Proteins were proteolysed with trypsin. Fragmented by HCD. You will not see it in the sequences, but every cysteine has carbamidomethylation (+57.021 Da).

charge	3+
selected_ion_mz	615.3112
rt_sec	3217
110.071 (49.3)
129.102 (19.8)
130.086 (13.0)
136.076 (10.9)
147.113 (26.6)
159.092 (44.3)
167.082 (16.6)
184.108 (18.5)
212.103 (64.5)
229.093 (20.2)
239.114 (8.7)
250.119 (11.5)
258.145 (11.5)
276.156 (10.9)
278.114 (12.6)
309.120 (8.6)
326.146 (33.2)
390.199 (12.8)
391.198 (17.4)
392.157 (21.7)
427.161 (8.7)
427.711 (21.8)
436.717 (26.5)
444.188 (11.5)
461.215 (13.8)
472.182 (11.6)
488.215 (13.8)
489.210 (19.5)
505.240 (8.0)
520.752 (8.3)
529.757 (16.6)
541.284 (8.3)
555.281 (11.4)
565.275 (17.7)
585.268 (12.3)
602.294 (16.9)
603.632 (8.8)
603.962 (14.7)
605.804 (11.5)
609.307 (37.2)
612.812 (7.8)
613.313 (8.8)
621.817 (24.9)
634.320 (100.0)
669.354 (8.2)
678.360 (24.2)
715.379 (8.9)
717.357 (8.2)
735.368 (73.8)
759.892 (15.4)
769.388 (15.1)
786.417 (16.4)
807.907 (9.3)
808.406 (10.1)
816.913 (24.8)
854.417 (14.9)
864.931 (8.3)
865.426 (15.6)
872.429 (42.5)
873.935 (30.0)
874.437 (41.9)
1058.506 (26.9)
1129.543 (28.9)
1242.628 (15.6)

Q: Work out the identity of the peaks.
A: y5 (634.32); y6 (735.37); b2 (212.10); H immonium (110.07); W immonium (159.09); y7 (872.43); y14^2+ iso1 (874.44); p-H2O^3+ (609.31); b3 (326.15); y14^2+ (873.94); y9 (1129.54); y8 (1058.51); y1 (147.11); y7^2+ (436.72); y10^2+ (621.82); y13^2+ (816.91); y11^2+ (678.36); y7-H2O^2+ (427.71); NNY internal (392.16); NN internal (229.09); y1-H2O (129.10); b4 (489.21); a2 (184.11); y9^2+ (565.28); NYL internal (391.20); b5 (602.29); y8^2+ (529.76); b7 (786.42); y14-NH3^2+ (865.43); y10 (1242.63); y12^2+ (759.89); b7-NH3 (769.39); y7-H2O (854.42); PFNE internal (488.22); a4 (461.22); y1-NH3 (130.09); y3 (390.20); NY internal (278.11); b5-NH3 (585.27); b4-NH3 (472.18); b10^2+ (605.80); NY-CO internal (250.12); y2-H2O (258.15); b9^2+ (555.28); Y immonium (136.08); y2 (276.16); y13-NH3^2+ (808.41); y13-H2O^2+ (807.91); b6 (715.38); y10-H2O^2+ iso1 (613.31); HT internal (239.11); b3-NH3 (309.12); y8-H2O^2+ (520.75); y14-H2O^2+ (864.93); y6-H2O (717.36); y11-H2O^2+ (669.35); NNYL internal (505.24); y10-H2O^2+ (612.81)

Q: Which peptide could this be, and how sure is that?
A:
1. PNNYLLAWHTPFNEK (firm)

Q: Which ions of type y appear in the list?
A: y1, y2, y3, y5, y6, y7, y8, y9, y10, y11, y12, y13 and y14.

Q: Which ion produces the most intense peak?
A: Ion y5 is the peak at m/z 634.320: the last 5 residues (PFNEK), charge 1+.

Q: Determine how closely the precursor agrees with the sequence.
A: That is an error of +3.5 ppm, since the calculated m/z is 615.3090.